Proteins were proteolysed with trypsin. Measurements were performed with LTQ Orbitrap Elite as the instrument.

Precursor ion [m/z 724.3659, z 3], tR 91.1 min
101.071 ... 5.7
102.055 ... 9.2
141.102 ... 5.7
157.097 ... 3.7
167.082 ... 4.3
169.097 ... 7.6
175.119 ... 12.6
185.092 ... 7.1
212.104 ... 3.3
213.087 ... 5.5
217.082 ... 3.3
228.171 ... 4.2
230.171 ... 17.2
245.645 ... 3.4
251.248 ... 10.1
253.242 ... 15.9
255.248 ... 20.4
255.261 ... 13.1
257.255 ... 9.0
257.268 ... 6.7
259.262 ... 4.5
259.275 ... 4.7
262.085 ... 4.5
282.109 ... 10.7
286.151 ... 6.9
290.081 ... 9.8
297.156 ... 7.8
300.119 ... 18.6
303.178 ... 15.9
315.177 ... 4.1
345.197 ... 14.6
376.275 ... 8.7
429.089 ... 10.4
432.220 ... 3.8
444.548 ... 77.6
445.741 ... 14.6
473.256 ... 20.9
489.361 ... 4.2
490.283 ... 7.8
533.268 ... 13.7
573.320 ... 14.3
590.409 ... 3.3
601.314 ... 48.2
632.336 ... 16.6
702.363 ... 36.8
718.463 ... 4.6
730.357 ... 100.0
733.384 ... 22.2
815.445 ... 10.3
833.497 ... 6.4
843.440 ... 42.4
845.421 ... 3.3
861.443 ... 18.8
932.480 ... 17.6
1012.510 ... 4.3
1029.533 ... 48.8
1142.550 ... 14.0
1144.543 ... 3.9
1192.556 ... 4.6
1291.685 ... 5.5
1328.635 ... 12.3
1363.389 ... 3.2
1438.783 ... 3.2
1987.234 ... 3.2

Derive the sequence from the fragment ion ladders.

The precursor's neutral mass is 2170.076 Da, given m/z 724.3659 and charge 3+.

Here is the y series, read from the C-terminus and starting from water plus a proton (19.018):
y1 175.119: +156.101 = R
y2 303.178: +128.059 = Q
y3 432.220: +129.042 = E
y4 533.268: +101.048 = T
y5 632.336: +99.068 = V
y6 733.384: +101.048 = T
y7 861.443: +128.059 = Q
y8 932.480: +71.037 = A
y9 1029.533: +97.053 = P
y? 1328.635: +299.102 = a gap, left open
Going from the last y ion to the whole peptide (MH+): 842.45 = a gap, left open

b ladder, starting at 1.007 for a proton, read from the N-terminus:
b1 345.197: +344.190 = D with the terminal +229.16
b2 473.256: +128.059 = Q
b3 601.314: +128.058 = Q
b4 730.357: +129.043 = E
b5 843.440: +113.083 = L/I
b? 1142.550: +299.110 = a gap, left open

Together the steps give (+229.16)-DQQEL<299.110>PAQTVTEQR, with each open stretch written as its mass. L stands for leucine or isoleucine, which have the same mass.

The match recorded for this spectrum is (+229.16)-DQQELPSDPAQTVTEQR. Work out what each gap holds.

PSD accounts for the 299.110 gap (calc. 299.112).
Its calculated mass is 2170.070 Da, and the precursor gives 2170.076.

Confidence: 99%
Fragment assignments: 101.071 imm. Q, 102.055 imm. E, 141.102 internal-PA-28, 157.097 internal-PS-28, 167.082 internal-PS-18, 169.097 internal-PA, 175.119 y1, 185.092 internal-PS, 213.087 internal-DP, 230.171 whole tag, 282.109 internal-PSD-18, 286.151 y2-17, 297.156 internal-PAQ, 300.119 internal-PSD, 303.178 y2, 345.197 b1, 432.220 y3, 473.256 b2, 533.268 y4, 573.320 a3, 601.314 b3, 632.336 y5, 702.363 a4, 730.357 b4, 733.384 y6, 815.445 a5, 843.440 b5, 861.443 y7, 932.480 y8, 1012.510 y9-17, 1029.533 y9, 1142.550 b8, 1328.635 y12